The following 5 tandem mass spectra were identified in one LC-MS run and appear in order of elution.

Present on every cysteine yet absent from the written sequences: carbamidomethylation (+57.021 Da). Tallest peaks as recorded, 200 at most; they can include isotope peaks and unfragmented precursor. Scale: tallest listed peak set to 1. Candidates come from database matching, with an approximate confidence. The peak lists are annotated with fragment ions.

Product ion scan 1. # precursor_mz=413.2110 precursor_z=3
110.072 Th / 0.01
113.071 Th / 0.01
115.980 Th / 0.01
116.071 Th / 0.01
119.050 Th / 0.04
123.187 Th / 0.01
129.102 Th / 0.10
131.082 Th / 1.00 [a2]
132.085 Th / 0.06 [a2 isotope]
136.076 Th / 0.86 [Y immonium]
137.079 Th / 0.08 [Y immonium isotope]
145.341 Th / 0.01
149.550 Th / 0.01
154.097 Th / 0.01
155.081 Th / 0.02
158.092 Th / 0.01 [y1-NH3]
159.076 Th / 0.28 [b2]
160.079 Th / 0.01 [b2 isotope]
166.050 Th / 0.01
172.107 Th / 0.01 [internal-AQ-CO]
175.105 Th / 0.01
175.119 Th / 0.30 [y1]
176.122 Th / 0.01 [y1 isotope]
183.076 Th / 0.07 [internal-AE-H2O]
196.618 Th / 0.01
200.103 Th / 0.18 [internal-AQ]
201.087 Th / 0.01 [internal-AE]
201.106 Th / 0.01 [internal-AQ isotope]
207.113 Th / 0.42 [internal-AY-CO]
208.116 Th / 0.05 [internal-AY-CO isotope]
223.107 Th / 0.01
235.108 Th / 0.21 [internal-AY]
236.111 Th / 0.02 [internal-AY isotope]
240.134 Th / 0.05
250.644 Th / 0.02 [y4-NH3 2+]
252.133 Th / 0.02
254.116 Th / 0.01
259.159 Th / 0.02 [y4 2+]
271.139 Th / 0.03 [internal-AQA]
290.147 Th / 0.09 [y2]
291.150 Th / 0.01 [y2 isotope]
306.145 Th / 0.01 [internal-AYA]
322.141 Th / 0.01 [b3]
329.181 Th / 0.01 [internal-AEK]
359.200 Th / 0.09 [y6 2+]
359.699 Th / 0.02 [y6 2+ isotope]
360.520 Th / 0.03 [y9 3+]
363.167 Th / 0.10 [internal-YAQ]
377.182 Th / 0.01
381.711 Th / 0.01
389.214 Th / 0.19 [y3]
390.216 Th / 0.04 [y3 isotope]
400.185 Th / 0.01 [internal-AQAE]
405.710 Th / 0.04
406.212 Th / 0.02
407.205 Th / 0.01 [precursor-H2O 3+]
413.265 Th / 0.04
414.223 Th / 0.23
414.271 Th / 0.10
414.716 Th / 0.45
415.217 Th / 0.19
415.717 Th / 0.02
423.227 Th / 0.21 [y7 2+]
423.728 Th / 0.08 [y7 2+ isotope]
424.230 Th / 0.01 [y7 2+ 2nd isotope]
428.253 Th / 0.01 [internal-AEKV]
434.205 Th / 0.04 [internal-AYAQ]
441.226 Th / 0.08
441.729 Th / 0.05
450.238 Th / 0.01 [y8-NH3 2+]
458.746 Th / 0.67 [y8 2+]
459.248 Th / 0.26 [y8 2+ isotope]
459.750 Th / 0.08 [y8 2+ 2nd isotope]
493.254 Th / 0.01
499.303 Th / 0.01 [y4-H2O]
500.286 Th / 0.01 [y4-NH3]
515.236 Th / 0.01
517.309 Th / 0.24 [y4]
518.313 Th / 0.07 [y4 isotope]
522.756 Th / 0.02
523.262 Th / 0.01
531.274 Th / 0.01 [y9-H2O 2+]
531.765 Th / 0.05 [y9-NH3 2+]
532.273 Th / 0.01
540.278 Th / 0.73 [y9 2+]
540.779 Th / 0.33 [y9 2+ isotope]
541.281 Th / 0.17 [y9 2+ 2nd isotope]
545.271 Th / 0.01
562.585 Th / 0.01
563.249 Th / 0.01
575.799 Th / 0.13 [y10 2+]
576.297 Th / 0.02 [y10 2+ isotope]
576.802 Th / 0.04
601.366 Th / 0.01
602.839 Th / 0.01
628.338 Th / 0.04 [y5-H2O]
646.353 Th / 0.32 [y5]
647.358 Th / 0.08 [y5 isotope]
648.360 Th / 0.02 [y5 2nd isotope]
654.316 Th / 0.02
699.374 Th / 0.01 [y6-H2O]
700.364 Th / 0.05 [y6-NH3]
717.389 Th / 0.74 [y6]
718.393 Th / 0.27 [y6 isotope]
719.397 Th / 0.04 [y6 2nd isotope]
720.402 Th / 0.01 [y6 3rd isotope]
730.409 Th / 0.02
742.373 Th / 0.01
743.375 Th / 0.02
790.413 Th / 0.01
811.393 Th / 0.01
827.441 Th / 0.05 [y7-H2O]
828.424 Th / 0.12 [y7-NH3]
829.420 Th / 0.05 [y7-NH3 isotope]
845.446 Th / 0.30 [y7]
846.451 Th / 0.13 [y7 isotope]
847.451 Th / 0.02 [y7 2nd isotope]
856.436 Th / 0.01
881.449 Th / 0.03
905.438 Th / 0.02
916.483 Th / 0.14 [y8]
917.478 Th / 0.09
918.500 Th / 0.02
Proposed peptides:
1) SAYAQAEKVDR, 99%

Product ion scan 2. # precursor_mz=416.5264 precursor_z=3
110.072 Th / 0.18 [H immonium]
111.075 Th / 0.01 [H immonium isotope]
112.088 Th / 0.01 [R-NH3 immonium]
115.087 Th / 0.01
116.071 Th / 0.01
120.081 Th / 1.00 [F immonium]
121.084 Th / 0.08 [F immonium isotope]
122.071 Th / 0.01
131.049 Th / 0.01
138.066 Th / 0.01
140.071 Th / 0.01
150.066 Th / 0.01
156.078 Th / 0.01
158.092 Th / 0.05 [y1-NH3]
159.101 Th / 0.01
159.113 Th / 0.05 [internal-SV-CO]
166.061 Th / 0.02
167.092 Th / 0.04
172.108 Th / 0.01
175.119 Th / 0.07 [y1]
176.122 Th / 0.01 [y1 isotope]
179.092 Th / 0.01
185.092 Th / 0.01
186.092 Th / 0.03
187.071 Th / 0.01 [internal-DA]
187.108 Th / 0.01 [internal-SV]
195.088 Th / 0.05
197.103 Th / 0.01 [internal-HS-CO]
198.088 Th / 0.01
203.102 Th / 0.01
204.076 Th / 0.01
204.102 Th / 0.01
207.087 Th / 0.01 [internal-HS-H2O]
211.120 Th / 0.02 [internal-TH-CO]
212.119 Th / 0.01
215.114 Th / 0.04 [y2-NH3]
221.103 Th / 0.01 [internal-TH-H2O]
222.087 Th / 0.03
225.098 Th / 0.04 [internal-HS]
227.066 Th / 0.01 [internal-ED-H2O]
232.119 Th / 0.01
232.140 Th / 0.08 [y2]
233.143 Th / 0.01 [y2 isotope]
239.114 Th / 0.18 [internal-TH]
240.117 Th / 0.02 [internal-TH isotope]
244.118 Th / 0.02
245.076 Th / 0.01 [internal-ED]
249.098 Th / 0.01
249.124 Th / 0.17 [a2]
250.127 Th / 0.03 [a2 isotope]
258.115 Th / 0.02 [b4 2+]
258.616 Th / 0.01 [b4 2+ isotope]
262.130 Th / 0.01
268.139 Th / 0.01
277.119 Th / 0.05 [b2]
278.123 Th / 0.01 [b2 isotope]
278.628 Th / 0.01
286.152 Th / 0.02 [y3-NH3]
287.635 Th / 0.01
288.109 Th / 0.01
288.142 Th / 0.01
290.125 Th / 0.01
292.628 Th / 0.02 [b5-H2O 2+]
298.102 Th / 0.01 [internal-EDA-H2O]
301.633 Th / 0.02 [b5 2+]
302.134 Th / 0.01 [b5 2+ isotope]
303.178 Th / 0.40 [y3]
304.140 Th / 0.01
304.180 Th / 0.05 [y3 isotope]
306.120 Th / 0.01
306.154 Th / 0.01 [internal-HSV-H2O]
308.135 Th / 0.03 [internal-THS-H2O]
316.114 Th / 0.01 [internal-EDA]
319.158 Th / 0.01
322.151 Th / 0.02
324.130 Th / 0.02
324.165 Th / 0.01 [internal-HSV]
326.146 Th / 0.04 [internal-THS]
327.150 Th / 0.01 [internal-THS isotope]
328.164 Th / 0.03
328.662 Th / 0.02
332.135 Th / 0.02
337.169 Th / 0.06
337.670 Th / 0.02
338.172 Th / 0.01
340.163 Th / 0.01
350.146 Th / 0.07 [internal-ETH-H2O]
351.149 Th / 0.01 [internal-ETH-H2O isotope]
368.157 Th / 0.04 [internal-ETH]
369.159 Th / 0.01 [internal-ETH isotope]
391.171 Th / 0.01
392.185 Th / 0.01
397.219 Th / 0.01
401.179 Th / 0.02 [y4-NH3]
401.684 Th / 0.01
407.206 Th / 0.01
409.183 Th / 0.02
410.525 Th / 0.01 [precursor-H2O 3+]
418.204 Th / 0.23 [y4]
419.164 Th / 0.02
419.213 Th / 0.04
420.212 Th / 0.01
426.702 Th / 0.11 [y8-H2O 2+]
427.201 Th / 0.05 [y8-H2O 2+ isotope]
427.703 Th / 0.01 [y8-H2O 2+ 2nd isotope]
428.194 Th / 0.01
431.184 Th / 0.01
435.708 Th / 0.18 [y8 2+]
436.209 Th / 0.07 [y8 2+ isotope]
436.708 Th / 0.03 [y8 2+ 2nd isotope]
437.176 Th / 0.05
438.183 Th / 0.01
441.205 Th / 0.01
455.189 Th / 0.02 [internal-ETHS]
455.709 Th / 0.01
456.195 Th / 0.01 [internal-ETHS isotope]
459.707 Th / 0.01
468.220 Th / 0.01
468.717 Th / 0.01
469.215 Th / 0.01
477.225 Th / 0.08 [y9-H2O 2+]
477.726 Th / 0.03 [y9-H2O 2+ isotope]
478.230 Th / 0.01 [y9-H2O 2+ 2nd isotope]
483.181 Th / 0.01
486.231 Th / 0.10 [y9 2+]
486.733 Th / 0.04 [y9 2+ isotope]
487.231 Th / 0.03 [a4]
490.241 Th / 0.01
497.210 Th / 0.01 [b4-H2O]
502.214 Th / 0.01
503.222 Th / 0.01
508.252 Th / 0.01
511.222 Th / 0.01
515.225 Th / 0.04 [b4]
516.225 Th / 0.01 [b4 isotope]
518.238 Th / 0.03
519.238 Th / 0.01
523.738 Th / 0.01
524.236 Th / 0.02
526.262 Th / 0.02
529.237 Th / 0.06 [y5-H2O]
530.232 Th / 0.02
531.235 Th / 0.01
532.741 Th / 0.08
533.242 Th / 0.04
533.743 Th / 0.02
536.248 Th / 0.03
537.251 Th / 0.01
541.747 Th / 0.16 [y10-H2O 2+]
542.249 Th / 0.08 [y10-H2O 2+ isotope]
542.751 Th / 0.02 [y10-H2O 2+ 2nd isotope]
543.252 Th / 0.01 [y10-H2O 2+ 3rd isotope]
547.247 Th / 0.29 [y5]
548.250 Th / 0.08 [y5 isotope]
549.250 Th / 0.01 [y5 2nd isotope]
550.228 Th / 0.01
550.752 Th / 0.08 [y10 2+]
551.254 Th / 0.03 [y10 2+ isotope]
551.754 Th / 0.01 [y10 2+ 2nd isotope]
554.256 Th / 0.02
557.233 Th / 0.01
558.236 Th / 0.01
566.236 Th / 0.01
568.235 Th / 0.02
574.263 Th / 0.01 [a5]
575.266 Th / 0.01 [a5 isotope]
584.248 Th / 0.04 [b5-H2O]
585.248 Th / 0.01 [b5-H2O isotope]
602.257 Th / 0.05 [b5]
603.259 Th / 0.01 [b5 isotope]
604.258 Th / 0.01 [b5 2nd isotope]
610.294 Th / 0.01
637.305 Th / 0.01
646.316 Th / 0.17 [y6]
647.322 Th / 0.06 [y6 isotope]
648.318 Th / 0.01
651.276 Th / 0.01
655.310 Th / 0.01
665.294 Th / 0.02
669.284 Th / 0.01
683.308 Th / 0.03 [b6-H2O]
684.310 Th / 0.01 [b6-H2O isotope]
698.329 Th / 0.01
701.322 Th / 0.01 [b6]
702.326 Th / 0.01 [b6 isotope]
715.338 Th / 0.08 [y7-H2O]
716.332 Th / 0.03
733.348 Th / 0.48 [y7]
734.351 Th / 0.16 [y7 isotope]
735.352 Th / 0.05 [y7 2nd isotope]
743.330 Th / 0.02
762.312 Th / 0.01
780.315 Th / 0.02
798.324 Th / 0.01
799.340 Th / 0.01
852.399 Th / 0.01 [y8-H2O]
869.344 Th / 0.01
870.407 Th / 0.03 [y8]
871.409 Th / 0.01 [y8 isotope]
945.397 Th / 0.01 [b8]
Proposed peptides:
1) FETHSVEDAGR, 99%

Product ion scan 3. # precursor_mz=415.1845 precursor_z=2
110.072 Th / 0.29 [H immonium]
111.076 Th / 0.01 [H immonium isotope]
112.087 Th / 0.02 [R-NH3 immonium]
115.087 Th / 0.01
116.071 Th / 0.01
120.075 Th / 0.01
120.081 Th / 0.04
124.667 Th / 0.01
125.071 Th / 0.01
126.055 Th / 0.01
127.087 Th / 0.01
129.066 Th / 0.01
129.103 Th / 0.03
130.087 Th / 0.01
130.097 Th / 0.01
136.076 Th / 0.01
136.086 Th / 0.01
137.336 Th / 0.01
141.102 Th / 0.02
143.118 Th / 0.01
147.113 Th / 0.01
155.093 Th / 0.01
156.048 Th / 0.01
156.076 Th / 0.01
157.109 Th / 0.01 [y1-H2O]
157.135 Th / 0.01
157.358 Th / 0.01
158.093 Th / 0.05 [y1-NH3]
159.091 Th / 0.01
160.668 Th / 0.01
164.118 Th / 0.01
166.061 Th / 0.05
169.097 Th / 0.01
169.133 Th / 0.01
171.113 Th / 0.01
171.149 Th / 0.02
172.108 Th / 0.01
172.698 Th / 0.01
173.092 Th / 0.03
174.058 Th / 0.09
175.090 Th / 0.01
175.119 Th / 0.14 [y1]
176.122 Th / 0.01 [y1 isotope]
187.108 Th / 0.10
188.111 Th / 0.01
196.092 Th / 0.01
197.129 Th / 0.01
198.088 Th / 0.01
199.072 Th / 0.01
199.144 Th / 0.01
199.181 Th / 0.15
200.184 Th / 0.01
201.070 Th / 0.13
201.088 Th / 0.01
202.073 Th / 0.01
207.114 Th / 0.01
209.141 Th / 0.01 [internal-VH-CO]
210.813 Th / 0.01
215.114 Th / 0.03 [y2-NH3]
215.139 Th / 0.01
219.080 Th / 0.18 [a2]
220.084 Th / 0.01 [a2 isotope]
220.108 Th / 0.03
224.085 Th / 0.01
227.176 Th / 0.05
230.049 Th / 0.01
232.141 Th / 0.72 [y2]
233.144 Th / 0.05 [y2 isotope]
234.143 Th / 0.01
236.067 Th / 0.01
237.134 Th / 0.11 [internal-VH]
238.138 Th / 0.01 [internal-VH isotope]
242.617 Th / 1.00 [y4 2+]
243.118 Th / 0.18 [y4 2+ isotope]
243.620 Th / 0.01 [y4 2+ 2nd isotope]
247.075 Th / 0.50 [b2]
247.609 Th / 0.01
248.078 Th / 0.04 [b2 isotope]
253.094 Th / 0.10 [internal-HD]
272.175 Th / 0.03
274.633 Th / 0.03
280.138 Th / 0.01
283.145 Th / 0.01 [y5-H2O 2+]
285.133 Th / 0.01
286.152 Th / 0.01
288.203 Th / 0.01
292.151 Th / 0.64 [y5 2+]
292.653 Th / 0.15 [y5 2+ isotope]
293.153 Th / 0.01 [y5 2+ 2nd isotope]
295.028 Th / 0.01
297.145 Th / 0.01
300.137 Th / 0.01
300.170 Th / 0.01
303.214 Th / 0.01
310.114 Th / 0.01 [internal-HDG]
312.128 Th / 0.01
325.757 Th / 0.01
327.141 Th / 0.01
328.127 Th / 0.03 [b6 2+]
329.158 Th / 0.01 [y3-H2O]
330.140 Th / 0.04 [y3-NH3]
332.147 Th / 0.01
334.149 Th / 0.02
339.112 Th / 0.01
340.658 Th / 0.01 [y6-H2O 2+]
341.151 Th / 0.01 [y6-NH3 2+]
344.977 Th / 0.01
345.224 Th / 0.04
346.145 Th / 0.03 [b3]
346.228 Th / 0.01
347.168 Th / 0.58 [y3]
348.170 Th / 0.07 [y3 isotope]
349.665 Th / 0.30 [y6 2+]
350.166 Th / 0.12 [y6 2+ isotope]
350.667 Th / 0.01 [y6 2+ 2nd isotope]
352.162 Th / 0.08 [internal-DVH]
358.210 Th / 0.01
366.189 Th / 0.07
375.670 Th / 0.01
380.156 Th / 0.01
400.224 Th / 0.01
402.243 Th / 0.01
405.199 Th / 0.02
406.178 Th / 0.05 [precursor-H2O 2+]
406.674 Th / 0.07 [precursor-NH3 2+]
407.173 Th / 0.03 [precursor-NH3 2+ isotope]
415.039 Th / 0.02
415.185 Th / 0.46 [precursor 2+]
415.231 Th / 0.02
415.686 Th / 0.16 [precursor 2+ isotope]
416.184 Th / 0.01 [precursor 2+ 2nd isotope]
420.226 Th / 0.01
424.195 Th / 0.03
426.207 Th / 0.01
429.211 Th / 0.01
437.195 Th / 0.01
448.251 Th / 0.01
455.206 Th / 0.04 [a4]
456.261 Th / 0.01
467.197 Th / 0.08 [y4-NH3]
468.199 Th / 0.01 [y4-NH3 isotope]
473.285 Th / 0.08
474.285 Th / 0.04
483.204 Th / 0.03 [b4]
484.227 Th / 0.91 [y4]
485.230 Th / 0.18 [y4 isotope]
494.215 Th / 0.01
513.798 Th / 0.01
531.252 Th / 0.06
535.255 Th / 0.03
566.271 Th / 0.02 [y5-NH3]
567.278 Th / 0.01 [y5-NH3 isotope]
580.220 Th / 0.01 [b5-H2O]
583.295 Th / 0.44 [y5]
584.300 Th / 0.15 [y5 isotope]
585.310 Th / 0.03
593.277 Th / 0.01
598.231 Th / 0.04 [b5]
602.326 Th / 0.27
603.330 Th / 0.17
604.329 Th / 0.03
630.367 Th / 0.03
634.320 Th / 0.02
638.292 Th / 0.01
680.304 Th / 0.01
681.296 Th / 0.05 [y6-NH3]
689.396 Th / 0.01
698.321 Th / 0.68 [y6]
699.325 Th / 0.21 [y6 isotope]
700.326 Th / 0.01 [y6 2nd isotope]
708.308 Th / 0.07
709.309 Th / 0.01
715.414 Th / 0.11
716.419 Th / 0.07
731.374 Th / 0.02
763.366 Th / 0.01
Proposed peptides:
1) MDVHDGR, 99%

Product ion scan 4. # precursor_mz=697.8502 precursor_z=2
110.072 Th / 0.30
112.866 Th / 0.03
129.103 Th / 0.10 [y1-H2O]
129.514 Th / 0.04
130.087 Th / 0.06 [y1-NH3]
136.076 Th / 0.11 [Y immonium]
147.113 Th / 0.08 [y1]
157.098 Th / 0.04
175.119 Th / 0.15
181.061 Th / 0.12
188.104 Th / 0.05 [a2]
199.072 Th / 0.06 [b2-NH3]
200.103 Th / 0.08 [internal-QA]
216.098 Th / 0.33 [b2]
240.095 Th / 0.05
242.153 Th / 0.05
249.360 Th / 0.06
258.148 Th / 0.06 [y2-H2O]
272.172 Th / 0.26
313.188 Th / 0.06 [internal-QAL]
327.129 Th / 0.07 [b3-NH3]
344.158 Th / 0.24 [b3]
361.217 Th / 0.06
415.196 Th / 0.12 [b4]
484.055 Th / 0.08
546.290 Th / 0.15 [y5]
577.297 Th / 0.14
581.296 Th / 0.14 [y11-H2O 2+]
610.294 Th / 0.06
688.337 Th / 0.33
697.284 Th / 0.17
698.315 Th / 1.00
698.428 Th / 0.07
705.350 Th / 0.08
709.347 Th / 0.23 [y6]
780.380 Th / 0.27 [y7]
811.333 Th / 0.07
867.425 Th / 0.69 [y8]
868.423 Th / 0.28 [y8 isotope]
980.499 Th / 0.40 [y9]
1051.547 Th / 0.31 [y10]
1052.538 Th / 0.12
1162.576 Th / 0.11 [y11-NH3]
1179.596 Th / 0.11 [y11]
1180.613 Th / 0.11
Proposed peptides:
1) SQQALSAYAQAEK, 99%

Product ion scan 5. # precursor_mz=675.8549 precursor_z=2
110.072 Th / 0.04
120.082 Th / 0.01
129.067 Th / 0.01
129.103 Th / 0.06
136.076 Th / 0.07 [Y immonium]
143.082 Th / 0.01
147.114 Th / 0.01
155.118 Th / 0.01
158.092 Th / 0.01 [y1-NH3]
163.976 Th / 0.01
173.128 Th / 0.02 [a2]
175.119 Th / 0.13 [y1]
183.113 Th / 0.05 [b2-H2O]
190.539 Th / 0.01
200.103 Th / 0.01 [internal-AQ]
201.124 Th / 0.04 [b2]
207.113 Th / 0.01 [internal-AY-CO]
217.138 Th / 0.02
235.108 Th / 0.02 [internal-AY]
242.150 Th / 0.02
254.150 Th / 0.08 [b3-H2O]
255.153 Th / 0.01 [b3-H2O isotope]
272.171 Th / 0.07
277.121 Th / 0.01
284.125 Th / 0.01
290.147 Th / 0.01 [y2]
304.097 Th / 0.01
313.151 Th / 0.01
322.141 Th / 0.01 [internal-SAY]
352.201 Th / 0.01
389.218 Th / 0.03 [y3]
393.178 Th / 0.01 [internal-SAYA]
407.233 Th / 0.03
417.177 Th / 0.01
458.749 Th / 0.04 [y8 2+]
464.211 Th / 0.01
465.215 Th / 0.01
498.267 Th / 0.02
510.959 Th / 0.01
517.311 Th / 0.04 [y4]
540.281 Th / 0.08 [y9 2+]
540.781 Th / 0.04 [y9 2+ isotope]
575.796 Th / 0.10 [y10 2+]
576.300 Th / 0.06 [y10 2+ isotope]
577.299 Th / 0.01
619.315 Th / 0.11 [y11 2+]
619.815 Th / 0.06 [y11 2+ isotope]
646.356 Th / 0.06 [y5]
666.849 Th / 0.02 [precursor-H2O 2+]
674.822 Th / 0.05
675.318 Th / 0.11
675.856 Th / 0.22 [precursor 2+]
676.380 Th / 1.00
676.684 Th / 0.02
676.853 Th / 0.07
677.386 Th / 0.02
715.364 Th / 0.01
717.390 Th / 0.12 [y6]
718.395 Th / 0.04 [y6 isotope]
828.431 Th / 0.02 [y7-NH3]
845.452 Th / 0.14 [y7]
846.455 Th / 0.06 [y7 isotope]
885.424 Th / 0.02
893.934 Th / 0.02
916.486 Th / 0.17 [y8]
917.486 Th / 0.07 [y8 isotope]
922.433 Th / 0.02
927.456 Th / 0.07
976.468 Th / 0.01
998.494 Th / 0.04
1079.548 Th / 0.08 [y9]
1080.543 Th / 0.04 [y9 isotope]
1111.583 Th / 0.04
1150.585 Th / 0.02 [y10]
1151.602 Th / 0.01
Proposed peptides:
1) LSAYAQAEKVDR, 99%

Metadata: The sample was obtained from Homo sapiens. The spectra were recorded with HCD fragmentation.